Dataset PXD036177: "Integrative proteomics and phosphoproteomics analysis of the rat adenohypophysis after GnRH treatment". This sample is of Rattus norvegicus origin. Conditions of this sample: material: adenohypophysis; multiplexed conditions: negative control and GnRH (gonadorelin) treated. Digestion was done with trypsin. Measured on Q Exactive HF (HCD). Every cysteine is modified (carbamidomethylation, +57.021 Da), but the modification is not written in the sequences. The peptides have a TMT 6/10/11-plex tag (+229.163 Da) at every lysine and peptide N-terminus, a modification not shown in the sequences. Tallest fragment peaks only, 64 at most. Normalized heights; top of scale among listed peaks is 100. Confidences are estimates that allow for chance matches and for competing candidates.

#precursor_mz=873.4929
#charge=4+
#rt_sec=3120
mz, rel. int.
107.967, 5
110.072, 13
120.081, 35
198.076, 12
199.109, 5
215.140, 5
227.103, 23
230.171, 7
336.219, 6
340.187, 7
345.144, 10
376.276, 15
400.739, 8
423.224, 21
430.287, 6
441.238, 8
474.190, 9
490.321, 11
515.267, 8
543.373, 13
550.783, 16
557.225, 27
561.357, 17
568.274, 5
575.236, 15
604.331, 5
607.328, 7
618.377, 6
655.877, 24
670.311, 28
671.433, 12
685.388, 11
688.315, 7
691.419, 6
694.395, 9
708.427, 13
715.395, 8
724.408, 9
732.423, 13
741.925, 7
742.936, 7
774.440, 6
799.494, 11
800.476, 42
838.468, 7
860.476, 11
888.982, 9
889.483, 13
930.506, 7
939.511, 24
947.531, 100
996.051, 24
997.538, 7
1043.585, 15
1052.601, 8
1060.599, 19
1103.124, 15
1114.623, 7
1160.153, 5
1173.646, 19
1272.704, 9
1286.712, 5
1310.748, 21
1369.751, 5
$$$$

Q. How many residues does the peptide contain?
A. 27 residues in total.

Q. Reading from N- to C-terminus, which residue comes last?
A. Lysine, i.e. K.

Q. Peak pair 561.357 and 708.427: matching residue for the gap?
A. The gap amounts to 147.070; the matching residue is phenylalanine (F) at residue mass 147.068.

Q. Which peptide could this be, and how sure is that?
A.
- SIIQEFPEITILTTEVHPVAPTHFGQK: confident, 99%

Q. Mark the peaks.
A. 376.276 is y(1) | 561.357 is y(3) | 708.427 is y(4) | 1043.585 is y(7) | 1114.623 is y(8) | 1310.748 is y(10) | 655.877 is y(10)^2+ | 724.408 is y(11)^2+ | 838.468 is y(13)^2+ | 888.982 is y(14)^2+ | 939.511 is y(15)^2+ | 996.051 is y(16)^2+ | 1052.601 is y(17)^2+ | 1103.124 is y(18)^2+ | 1272.704 is y(21)^2+ | 430.287 is b(2) | 543.373 is b(3) | 671.433 is b(4) | 800.476 is b(5) | 947.531 is b(6) | 1173.646 is b(8) | 1286.712 is b(9) | 715.395 is y(11)-H2O^2+ | 930.506 is b(6)-NH3 | 1369.751 is b(10)-H2O | 199.109 is internal PT | 215.140 is internal IT | 227.103 is internal PE | 340.187 is internal PEI | 441.238 is internal PEIT | 110.072 is imm(H) | 120.081 is imm(F) | 230.171 is tag ion | 889.483 is y(14)^2+ iso1

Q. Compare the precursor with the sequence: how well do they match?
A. The theoretical value, m/z 873.4892, yields a relative error of +4.2 ppm.

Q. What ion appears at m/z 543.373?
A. The peak at m/z 543.373 belongs to b(3), i.e. the first 3 residues (SII), charge 1+.

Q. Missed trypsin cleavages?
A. No, none.

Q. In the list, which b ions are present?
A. b2, b3, b4, b5, b6, b8 and b9.